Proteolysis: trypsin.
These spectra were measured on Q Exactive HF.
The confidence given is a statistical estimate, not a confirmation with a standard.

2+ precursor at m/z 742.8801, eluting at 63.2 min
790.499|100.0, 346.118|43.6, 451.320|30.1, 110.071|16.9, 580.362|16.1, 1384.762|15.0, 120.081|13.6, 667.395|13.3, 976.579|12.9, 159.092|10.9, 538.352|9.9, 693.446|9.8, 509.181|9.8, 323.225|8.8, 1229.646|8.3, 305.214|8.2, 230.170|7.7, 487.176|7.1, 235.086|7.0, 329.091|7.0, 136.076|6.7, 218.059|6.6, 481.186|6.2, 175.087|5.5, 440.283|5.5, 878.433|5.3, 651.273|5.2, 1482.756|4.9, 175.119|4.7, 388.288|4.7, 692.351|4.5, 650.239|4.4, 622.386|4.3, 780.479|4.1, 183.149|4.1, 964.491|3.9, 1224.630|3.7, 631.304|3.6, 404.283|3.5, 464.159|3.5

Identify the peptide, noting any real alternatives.
C(cam)GQYWPLEK(tmtpro), probability 99%

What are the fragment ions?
{"immonium Y": 136.076, "immonium W": 159.092, "b2+": 218.059, "tag ion": 305.214, "b3-NH3+": 329.091, "b3+": 346.118, "y1+": 451.320, "a4+": 481.186, "b4+": 509.181, "y2+": 580.362, "y3+": 693.446, "y4+": 790.499, "y5+": 976.579}

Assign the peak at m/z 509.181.
Ion: b4+. m/z: 509.181. Corresponds to the first 4 residues (CGQY), charge 1+.